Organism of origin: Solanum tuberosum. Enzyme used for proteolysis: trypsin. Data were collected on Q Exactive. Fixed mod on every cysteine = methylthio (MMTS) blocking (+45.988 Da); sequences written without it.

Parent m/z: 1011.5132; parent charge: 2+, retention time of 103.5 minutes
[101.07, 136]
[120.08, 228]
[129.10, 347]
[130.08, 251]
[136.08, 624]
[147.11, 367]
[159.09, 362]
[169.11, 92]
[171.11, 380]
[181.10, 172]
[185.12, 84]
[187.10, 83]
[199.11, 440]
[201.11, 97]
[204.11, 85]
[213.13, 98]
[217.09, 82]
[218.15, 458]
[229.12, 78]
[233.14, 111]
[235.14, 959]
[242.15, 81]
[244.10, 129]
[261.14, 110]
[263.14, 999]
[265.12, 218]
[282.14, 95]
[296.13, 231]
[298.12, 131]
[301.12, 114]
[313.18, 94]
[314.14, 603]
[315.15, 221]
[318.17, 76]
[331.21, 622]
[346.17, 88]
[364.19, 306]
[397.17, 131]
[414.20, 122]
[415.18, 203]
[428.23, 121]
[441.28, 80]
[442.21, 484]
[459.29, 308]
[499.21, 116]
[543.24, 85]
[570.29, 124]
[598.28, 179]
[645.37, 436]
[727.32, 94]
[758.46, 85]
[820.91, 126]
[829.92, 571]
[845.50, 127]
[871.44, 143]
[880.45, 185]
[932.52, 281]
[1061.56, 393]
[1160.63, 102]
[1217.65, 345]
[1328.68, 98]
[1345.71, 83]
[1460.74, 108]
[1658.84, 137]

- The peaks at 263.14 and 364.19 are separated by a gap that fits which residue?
  A gap of 101.05 fits threonine (T), residue mass 101.05.

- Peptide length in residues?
  The peptide has 18 residues.

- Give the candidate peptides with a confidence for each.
    VYTPTDQGVESSIWQLAK - 0.99

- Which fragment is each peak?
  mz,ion
218.15,y2
459.29,y4
645.37,y5
758.46,y6
932.52,y8
1061.56,y9
1160.63,y10
1217.65,y11
1345.71,y12
1460.74,y13
1658.84,y15
829.92,y15++
880.45,y16++
263.14,b2
364.19,b3
441.28,y4-H2O
1328.68,y12-NH3
820.91,y15-H2O++
871.44,y16-H2O++
235.14,a2
229.12,internal VE
265.12,internal YT
314.14,internal PTD
315.15,internal WQ
414.20,internal QGVE
415.18,internal TPTD
428.23,internal IWQ
598.28,internal PTDQGV
136.08,immonium Y
159.09,immonium W

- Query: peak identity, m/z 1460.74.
  m/z 1460.74 is y13: the last 13 residues (DQGVESSIWQLAK), charge 1+.